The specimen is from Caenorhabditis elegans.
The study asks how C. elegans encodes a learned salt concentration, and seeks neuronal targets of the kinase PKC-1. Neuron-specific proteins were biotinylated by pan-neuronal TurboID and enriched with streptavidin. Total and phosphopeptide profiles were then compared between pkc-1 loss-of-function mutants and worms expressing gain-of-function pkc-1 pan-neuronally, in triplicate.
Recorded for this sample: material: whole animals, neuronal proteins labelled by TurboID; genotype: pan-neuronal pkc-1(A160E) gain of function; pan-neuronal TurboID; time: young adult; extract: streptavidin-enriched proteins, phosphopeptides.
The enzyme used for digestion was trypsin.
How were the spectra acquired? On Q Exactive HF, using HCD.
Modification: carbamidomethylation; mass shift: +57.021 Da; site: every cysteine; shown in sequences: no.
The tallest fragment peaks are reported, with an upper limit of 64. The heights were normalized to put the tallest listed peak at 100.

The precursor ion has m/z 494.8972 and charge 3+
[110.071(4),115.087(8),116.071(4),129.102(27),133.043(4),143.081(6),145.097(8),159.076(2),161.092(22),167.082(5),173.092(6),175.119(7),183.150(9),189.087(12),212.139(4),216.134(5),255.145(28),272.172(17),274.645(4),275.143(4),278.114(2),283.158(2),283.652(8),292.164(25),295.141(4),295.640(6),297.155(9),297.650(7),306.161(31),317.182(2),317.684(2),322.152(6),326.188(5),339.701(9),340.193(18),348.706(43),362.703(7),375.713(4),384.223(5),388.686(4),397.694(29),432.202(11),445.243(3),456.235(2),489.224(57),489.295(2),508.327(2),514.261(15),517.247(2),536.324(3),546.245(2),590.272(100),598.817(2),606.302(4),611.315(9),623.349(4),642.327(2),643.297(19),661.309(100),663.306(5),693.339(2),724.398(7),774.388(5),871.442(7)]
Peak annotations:
- 175.119: y(1)
- 272.172: y(2)
- 432.202: y(3)
- 489.224: y(4)
- 590.272: y(5)
- 295.640: y(5)^2
- 661.309: y(6)
- 774.388: y(7)
- 871.442: y(8)
- 189.087: b(2)
- 317.182: b(3)
- 445.243: b(4)
- 255.145: y(2)-NH3
- 643.297: y(6)-H2O
- 322.152: y(6)-H2O^2
- 598.817: y(11)-H3PO4^2
- 642.327: y(12)-H3PO4^2
- 514.261: b(5)-H3PO4
- 611.315: b(6)-H3PO4
- 306.161: b(6)-H3PO4^2
- 724.398: b(7)-H3PO4
- 362.703: b(7)-H3PO4^2
- 161.092: a(2)
- 145.097: AT-CO internal
- 159.076: TG internal
- 173.092: AT internal
- 216.134: SK internal
- 133.043: imm(C(cam))
Call: TSKQS(ph)PLATGCPR (confident)
Modified residues: phosphorylation on S5
Chemical formula: C57H100N19O23PS
Monoisotopic mass: 1481.6698 Da
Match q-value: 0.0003
Neutral mass: 1481.670 Da
Residues the ladder does not order: T1-S2